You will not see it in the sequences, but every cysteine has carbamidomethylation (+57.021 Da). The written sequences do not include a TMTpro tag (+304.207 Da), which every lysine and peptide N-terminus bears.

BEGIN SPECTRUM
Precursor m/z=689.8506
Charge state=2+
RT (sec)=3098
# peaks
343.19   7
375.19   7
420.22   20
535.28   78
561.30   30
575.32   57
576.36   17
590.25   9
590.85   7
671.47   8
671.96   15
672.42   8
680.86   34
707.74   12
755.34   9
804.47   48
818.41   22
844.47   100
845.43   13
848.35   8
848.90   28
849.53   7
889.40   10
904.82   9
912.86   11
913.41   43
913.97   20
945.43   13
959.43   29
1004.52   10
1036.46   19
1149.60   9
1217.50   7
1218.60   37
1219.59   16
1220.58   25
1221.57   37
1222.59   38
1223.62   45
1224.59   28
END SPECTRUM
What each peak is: 343.19 y3 +PAR, 561.30 y5 +AF, 844.47 y8 +GPE, 959.43 y9 +D, 420.22 b1 +D, 535.28 b2 +D, 818.41 b5 +GPE, 889.40 b6 +A, 1036.46 b7 +F, 671.47 b4-H2O, 680.86 prec-H2O++, 845.43 y8 13C
Proposed peptides:
1) DDGPEAFPAR: 0.99
Mods: only the fixed ones; Calculated mass: 1377.6849 Da; Mass error: +1.2 ppm; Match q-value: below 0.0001; Protein: ABC-type Fe3+-hydroxamate transport system, periplasmic component (KY5_1417c, A0A291Q4L5); Position in protein: 214-223; Organism: Streptomyces formicae; Observed mass: 1377.687 Da

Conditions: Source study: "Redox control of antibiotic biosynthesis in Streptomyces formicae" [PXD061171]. Taxon: Streptomyces formicae. Recorded for this sample: material: whole-cell biomass; medium: SFM agar; time: 5 days growth. The sample was digested using trypsin. Mass spectrometer: Orbitrap Eclipse. Fragmentation method: CID. Fragment masses are of low resolution, good to about 0.5 m/z.